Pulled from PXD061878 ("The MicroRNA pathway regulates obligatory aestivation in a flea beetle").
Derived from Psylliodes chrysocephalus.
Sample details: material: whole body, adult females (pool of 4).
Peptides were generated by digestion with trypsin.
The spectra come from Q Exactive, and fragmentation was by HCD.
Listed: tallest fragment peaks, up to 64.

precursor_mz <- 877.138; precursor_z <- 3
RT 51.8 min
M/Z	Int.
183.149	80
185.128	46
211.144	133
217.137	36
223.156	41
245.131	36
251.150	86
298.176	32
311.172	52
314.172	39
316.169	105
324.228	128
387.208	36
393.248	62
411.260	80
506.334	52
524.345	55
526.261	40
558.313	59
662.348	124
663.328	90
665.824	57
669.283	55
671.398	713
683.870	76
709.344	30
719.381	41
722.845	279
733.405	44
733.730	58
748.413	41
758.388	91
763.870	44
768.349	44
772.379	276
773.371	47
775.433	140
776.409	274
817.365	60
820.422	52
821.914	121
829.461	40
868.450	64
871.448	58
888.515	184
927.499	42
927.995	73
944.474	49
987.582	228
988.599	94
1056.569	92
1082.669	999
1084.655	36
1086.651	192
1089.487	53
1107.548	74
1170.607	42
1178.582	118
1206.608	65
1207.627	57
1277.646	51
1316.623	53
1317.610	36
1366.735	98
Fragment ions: 662.348 (y6) | 775.433 (y7) | 888.515 (y8) | 987.582 (y9) | 1086.651 (y10) | 927.499 (y17++) | 251.150 (b2) | 526.261 (b5) | 663.328 (b6) | 776.409 (b7) | 665.824 (b12++) | 722.845 (b13++) | 772.379 (b14++) | 821.914 (b15++) | 871.448 (b16++) | 927.995 (b17++) | 758.388 (b7-H2O) | 763.870 (b14-NH3++) | 223.156 (a2) | 748.413 (a7) | 324.228 (internal IPL) | 669.283 (internal PLNDDN)
ID: HLTSSHIPLNDDNVVVLITNSNVK (probable, 90%)
Chemical formula: C114H189N33O38
Matched intensity: 39%
Bonds covered: 11 of 23
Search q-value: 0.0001
From protein: Galactokinase (PSYICH_LOCUS10399, A0A9P0GC15)
Protein's organism: Psylliodes chrysocephalus
Precursor neutral mass: 2628.392 Da
Order not shown by the fragments: H1-L2, T3-S5, P8-D12, T19-K24